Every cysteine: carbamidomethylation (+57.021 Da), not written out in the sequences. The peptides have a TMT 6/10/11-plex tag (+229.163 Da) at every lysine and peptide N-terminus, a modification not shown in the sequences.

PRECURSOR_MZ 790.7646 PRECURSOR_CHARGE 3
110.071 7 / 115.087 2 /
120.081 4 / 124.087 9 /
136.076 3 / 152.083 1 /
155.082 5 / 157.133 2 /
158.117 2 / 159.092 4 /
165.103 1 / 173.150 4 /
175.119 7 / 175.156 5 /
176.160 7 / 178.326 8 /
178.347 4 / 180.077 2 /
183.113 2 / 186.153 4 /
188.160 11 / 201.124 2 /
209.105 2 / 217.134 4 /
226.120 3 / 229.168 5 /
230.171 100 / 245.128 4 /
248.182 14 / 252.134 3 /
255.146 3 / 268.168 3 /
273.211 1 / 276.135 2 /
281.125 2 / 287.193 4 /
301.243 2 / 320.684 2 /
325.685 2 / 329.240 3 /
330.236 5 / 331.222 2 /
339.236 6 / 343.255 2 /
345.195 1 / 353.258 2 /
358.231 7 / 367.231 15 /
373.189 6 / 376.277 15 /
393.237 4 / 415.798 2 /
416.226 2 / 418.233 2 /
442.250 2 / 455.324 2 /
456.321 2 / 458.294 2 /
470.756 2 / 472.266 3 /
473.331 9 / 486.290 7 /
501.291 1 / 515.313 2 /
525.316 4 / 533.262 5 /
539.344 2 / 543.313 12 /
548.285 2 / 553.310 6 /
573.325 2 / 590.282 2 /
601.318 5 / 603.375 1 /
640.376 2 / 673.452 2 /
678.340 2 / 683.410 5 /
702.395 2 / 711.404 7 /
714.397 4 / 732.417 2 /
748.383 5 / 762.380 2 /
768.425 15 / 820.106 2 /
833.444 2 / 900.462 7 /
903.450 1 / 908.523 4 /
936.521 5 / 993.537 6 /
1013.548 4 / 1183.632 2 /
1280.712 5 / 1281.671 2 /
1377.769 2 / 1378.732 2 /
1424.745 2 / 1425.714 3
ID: GAQGPAGPAGPPGLIGEQGISGPR, probability 0.99
Mods: only the fixed ones
Elemental formula: C100[13C]4H169N30[15N]O32
Theoretical neutral mass: 2369.2654 Da
Organism: Homo sapiens
Precursor neutral mass: 2369.272 Da
Order not shown by the fragments: P8-A9, G13-L14, G16-E17, Q18-I20, G22-P23
Fragment matches:
* 165.10 = y3^2
* 175.12 = y1
* 226.12 = int(GPA)
* 230.17 = intact tag
* 252.13 = int(GPP)
* 255.15 = y2-NH3
* 268.17 = int(PGL)
* 287.19 = b1
* 330.24 = a2
* 358.23 = b2
* 416.23 = y4
* 458.29 = a3
* 486.29 = b3
* 543.31 = b4
* 640.38 = b5
* 683.41 = a6
* 711.40 = b6
* 714.40 = y7
* 768.43 = b7
* 900.46 = y9
* 908.52 = a9
* 936.52 = b9
* 993.54 = b10
* 1013.55 = y10
* 1183.63 = y12
* 1280.71 = y13
* 1377.77 = y14

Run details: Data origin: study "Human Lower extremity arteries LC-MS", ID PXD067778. Organism of origin: Homo sapiens. Recorded for this sample: material: lower extremity artery. Protease: trypsin. Setup: TripleTOF 5600, HCD.